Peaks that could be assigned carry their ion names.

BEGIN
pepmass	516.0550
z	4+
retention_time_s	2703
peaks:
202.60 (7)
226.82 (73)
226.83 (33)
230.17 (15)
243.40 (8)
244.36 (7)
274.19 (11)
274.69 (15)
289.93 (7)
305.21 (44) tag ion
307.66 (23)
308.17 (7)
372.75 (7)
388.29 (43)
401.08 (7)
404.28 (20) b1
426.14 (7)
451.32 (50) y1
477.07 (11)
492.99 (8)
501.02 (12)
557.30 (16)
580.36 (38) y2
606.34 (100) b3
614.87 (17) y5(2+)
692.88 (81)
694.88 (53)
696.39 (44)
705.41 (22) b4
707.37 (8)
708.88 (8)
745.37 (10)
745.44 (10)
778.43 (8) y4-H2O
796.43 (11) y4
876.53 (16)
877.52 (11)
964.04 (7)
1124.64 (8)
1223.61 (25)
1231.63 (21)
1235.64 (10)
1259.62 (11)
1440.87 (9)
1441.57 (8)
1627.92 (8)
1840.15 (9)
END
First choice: [+304.2071]-VSDVQK[+304.2071]SEEK[+304.2071] (99%)
Calculated mass: 2060.1935 Da; Cleavages seen: 7 of 9; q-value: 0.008; Protein's organism: Bdellovibrio bacteriovorus; Order not shown by the fragments: S2-D3, S7-E8

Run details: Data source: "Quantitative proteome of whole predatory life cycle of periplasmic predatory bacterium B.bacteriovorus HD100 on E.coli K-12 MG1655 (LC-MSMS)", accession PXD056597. The sample was prepared from Bdellovibrio bacteriovorus HD100. Sample details: strain: HD100 and K-12 MG1655; material: cell pellet; genotype: wild type; medium: Ca/HEPES buffer. The proteins were cleaved with trypsin. Acquisition was done on Orbitrap Fusion Lumos.